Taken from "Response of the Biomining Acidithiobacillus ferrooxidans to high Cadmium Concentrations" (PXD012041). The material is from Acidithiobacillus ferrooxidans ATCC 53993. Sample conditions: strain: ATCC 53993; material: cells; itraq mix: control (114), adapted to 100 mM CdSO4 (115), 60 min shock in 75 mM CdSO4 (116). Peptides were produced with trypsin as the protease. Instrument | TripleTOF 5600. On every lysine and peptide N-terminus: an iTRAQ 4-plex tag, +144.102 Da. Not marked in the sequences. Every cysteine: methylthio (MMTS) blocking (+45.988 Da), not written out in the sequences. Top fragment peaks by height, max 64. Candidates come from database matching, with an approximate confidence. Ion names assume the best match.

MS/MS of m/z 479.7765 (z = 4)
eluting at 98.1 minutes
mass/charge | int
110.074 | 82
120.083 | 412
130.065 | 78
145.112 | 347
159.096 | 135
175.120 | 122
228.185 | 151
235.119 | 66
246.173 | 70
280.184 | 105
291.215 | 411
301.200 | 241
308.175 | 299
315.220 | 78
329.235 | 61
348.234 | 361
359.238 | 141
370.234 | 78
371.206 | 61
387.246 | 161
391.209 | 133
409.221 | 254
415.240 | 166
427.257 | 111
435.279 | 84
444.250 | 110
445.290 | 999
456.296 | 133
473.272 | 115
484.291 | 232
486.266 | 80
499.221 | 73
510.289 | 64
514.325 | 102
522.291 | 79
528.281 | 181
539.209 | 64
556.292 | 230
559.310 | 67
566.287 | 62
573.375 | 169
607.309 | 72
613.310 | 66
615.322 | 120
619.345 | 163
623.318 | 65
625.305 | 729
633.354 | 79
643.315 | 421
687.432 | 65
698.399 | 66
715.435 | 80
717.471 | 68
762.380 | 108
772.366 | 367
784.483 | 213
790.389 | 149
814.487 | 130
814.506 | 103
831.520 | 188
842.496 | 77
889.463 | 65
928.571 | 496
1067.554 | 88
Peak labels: 291.22 y1 +K, 348.23 y2 +G, 445.29 y3 +P, 831.52 y5 +NK, 928.57 y6 +P, 514.33 y7²⁺ +V, 308.18 b1 +Y, 409.22 b2 +T, 556.29 b3 +F, 643.32 b4 +S, 790.39 b5 +F, 889.46 b6 +V, 814.51 y5-NH3, 391.21 b2-H2O, 625.31 b4-H2O, 772.37 b5-H2O, 1067.55 b8-H2O, 615.32 a4, 387.25 internal-NK, 120.08 imm(F)
Assignment: YTFSFVVPNKPGK (0.99)
Chemical formula: C84[13C]9H142N19[15N]3O21 | Monoisotopic mass: 1915.0933 Da | Precursor error: -8.5 ppm | Share of listed intensity explained: 56% | Bond coverage: 11 of 12 | Observed mass: 1915.077 Da | Residues whose order the peaks leave open: N9-K10